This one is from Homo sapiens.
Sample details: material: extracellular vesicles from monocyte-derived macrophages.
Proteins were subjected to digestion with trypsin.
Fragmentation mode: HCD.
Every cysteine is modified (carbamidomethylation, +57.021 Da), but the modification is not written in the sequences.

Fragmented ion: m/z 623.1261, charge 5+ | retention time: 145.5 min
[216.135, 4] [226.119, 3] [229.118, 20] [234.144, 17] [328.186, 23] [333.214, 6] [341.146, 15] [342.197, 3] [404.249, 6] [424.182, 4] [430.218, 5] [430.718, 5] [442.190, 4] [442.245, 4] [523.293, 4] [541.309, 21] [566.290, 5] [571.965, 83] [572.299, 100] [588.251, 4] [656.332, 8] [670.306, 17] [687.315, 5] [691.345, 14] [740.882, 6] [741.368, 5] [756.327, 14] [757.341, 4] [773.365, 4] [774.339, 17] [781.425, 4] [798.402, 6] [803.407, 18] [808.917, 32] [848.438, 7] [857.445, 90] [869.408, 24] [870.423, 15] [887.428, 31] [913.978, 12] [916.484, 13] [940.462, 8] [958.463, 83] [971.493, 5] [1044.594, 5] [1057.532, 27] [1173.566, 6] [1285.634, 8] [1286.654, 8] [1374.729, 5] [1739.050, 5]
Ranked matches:
1. SVTHFDSLAVIDIPGADTLDKLFDHAVSK: 99%
Chemical formula: C140H219N35O45
Theoretical neutral mass: 3110.5924 Da
Explained intensity: 85%
Bond coverage: 17 of 28
Protein: Long-chain-fatty-acid--CoA ligase 4 (ACSL4, O60488)
Observed mass: 3110.594 Da
Assigned peaks: 216.14: y2-H2O, 226.12: internal PGA, 229.12: internal ID, 234.14: y2, 328.19: internal VID, 333.21: y3, 341.15: internal PGAD, 404.25: y4, 442.19: internal PGADT, 523.29: y5-H2O, 541.31: y5, 571.97: y16^3, 572.30: y16^3 isotope, 656.33: y6, 687.32: b6, 756.33: b7-H2O, 774.34: b7, 803.41: y7, 808.92: y15^2, 848.44: y16-H2O^2, 857.45: y16^2, 869.41: b8-H2O, 887.43: b8, 913.98: y17^2, 916.48: y8, 940.46: b9-H2O, 958.46: b9, 971.49: y18^2, 1044.59: y9, 1057.53: b10, 1285.63: b12